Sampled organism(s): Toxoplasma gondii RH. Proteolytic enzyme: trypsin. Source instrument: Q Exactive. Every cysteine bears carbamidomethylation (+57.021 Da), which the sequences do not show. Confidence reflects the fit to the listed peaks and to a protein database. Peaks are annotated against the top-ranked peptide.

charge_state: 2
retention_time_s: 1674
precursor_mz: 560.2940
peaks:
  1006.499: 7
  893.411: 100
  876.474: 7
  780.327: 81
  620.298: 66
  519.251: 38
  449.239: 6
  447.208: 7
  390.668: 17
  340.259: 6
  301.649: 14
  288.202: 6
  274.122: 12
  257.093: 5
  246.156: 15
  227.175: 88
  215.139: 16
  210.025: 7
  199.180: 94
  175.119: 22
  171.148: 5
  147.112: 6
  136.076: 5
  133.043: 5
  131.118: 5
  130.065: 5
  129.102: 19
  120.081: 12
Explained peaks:
y8	893.411
a2	199.180
b2	227.175
y7	780.327
y6	620.298
y5	519.251
y1	175.119
y7^2	390.668
y2	246.156
y6-18^2	301.649
internal-LC	274.122
y8^2	447.208
y9	1006.499
b3	340.259
imm C(cam)	133.043
Rank 1: LLLCTGSEAR
Estimated probability: 99%
Mods: only the fixed ones | Theoretical neutral mass: 1118.5754 Da | Intensity explained: 85% | Backbone bonds with an ion: 7 of 9 | From protein: Pyridine nucleotide-disulfide oxidoreductase domain-containing protein (BN1205_040660, B6KNZ3) | Residues whose order the peaks leave open: G6-E8